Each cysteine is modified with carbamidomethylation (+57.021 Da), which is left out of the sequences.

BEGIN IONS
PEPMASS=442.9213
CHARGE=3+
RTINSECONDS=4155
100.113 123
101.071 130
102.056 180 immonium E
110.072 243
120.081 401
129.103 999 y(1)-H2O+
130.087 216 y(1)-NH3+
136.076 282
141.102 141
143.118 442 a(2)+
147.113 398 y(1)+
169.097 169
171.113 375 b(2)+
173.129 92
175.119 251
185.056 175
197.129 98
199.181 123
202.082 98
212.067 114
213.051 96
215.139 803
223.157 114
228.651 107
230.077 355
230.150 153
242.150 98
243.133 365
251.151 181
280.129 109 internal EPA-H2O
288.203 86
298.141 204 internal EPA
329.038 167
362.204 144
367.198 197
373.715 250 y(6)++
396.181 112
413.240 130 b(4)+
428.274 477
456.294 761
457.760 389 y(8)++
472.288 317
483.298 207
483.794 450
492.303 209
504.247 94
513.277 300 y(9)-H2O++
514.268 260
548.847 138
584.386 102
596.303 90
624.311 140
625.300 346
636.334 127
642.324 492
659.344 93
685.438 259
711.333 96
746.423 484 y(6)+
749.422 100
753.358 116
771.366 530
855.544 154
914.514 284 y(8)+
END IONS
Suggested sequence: LGIEPAPCTLKK
ID confidence: highly likely, 90%
Modified residues: only the fixed ones; Precursor error: +3.3 ppm; Share of listed intensity explained: 30%; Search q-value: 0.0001; Protein's organism: Saccharomyces cerevisiae; Precursor neutral mass: 1325.742 Da; Order taken from the database: L1-G2, I3-E4, P5-A6, P7-K11

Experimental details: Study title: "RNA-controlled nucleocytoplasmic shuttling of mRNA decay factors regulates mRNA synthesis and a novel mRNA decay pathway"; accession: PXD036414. This one is from Saccharomyces cerevisiae. Recorded for this sample: treatment: anti-FLAG pull-down (bait Xrn1-FLAG); extract: SDS-PAGE in-gel tryptic digest. Protein cleavage by trypsin. The measurements used Q Exactive as the mass spectrometer and HCD for fragmentation.